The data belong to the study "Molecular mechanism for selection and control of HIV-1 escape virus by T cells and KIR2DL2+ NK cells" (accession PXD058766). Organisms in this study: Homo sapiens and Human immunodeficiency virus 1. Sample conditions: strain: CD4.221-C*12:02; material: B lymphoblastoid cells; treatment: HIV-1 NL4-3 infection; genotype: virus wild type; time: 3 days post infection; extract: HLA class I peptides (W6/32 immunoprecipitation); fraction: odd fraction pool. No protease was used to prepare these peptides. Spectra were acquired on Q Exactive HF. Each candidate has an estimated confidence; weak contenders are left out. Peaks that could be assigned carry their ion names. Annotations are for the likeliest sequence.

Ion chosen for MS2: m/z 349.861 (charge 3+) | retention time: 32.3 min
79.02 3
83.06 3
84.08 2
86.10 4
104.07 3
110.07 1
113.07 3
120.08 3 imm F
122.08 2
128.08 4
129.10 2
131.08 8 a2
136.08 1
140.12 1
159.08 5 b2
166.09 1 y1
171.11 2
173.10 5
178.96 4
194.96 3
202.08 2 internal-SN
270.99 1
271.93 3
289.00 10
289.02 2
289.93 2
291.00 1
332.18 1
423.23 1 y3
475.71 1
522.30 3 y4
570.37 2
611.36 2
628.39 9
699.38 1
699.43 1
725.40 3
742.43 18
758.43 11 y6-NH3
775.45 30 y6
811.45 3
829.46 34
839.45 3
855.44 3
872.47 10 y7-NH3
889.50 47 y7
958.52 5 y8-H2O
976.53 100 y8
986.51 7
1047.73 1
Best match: ASNPRVTRF
Estimated confidence: firm
Alternative assignments: none found
PTMs: none | Elemental formula: C45H74N16O13 | Theoretical neutral mass: 1046.5621 Da | Share of listed intensity explained: 60% | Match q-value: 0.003 | Order not fixed by the main ion series: P4-R5, T7-R8